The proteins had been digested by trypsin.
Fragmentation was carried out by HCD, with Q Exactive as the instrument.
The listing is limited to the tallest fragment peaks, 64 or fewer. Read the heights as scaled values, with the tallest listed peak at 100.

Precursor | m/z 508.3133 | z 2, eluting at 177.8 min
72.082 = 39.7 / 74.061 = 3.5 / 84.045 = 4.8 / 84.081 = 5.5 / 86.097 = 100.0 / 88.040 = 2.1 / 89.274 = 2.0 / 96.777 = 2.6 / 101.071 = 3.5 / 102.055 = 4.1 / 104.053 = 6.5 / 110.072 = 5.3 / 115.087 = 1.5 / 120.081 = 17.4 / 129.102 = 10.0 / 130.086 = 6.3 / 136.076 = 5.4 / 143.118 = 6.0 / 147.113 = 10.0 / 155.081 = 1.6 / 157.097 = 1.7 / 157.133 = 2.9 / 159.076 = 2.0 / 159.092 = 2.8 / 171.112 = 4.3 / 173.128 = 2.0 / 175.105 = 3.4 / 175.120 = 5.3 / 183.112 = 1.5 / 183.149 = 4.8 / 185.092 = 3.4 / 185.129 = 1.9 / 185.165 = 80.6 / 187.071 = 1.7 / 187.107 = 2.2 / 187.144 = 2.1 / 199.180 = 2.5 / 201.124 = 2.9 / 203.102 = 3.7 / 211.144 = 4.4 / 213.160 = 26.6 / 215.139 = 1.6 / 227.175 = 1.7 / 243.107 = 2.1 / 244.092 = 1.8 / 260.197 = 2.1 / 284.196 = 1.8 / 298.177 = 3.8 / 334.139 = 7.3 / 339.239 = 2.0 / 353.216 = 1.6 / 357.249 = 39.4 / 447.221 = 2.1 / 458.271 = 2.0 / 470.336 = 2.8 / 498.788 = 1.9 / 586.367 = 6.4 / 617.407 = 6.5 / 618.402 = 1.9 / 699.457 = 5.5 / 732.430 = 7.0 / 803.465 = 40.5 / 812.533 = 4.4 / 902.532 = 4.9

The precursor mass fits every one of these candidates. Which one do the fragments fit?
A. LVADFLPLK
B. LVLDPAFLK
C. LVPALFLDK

The answer is LVADFLPLK, option A. Matched b and y ions stand at 10 for A, 5 for B and 4 for C.

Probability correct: 99%
Marked peaks: 72.082 [immonium V], 84.081 [immonium K-NH3], 86.097 [immonium L/I], 88.040 [immonium D], 120.081 [immonium F], 129.102 [y1-H2O], 130.086 [y1-NH3], 143.118 [internal-VA-CO], 147.113 [y1], 159.076 [internal-AD-CO], 171.112 [internal-VA], 183.149 [internal-LP-CO], 185.165 [a2], 187.071 [internal-AD], 211.144 [internal-LP], 213.160 [b2], 260.197 [y2], 284.196 [b3], 334.139 [internal-ADF], 339.239 [y3-H2O], 357.249 [y3], 447.221 [internal-ADFL], 470.336 [y4], 617.407 [y5], 732.430 [y6], 803.465 [y7], 902.532 [y8]